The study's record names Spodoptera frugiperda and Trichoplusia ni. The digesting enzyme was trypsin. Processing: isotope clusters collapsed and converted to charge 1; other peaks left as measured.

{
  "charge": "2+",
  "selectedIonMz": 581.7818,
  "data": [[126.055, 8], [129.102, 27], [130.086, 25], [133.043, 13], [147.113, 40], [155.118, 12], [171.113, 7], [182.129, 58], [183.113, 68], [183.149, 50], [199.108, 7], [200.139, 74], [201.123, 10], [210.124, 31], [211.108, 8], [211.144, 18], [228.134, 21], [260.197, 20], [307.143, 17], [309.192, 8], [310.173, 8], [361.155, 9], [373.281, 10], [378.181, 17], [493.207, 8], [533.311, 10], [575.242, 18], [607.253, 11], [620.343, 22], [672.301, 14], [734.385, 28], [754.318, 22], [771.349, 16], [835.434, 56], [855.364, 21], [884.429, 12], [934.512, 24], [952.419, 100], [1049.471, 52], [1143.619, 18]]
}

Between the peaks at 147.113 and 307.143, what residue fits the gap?
A gap of 160.030 fits cysteine (C) with carbamidomethylation, residue mass 160.031.

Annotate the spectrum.
mz,ion
147.113,y1+ +K
307.143,y2+ +C[Carbamidomethyl]
378.181,y3+ +A
493.207,y4+ +D
607.253,y5+ +N
754.318,y6+ +F
855.364,y7+ +T
952.419,y8+ +P
1049.471,y9+ +P
211.144,b2+ +LP
129.102,y1-H2O+
130.086,y1-NH3+
361.155,y3-NH3+
183.149,a2+
575.242,int PTFND
672.301,int PPTFND
133.043,immonium C(cam)

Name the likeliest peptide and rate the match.
* LPPTFNDAC[Carbamidomethyl]K (high, 99%)

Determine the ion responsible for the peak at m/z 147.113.
You are looking at y1+ at m/z 147.113, which corresponds to the last residue (K), charge 1+.

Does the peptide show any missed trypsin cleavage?
No missed sites.

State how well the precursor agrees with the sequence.
Error in ppm: +0.2 (calculated m/z 581.7817).

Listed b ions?
b2.